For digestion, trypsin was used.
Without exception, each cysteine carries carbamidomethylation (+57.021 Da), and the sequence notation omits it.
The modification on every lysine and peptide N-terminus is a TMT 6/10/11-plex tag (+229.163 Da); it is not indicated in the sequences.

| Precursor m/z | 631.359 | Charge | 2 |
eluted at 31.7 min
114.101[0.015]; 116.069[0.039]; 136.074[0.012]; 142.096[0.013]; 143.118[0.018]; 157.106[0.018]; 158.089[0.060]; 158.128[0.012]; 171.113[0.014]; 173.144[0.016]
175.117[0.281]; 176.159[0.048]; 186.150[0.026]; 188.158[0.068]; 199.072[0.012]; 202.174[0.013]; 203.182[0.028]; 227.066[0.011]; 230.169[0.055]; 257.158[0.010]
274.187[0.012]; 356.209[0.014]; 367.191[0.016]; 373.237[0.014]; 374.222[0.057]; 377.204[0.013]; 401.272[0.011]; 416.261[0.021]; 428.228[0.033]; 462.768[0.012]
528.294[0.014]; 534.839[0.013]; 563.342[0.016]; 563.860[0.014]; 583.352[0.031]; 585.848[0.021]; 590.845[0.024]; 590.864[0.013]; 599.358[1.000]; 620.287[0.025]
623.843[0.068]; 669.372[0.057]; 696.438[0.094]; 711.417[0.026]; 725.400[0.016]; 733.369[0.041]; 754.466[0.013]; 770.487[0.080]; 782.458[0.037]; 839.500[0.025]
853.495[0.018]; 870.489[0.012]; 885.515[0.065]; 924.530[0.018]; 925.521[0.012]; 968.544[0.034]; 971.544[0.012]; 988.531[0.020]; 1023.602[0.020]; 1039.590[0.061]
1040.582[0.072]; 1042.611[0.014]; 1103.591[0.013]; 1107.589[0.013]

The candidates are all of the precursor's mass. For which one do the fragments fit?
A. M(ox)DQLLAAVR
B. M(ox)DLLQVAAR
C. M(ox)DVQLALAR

A = M(ox)DQLLAAVR. Counting the matched b and y ions gives 9 for A, 5 for B and 4 for C.

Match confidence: very strong
What each peak is: y1-NH3 at 158.09, y1 at 175.12, tag ion at 230.17, y2-NH3 at 257.16, y2 at 274.19, b1 at 377.20, y4 at 416.26, precursor-CH4SO++ at 599.36, b3 at 620.29, b4-CH4SO at 669.37, b4 at 733.37, y7 at 770.49, b5-CH4SO at 782.46, b6-CH4SO at 853.50, y8 at 885.52, b7-CH4SO at 924.53, b7 at 988.53, b8-CH4SO at 1023.60